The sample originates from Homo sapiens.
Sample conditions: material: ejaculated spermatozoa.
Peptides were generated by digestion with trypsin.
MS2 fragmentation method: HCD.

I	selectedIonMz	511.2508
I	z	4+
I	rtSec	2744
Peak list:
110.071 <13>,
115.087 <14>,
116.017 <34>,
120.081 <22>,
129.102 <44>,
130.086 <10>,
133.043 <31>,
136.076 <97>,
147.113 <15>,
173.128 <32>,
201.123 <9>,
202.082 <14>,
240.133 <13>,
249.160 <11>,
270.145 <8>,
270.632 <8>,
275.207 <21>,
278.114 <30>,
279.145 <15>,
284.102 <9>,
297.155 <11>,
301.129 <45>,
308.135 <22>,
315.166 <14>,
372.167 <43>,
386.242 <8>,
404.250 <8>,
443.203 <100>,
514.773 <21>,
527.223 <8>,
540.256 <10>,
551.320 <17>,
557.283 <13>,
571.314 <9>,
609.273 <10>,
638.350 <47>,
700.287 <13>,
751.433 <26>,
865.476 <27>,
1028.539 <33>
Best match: YHAAPC(cam)NSIYNISFEKK (0.99)
Mods: carbamidomethylation on C6
Formula: C92H136N24O27S
Calculated mass: 2040.9727 Da
Precursor mass error: +0.7 ppm
Share of listed intensity explained: 84%
Bonds covered: 14 of 16
Protein match: Zona pellucida-binding protein 1 (ZPBP, Q9BS86)
Protein positions: 177-193
Species: Homo sapiens
Peak assignments:
y1 147.113
y2 275.207
y3 404.250
y4 551.320
y5 638.350
y6 751.433
y7 865.476
y8 1028.539
y8++ 514.773
y9++ 571.314
b2 301.129
b3 372.167
b4 443.203
b5 540.256
b5++ 270.632
b6 700.287
y1-H2O 129.102
y1-NH3 130.086
y3-H2O 386.242
SI-CO internal 173.128
SI internal 201.123
NS internal 202.082
AAP internal 240.133
YN internal 278.114
NSI-H2O internal 297.155
NSI internal 315.166
Imm-H 110.071
Imm-F 120.081
Imm-C(cam) 133.043
Imm-Y 136.076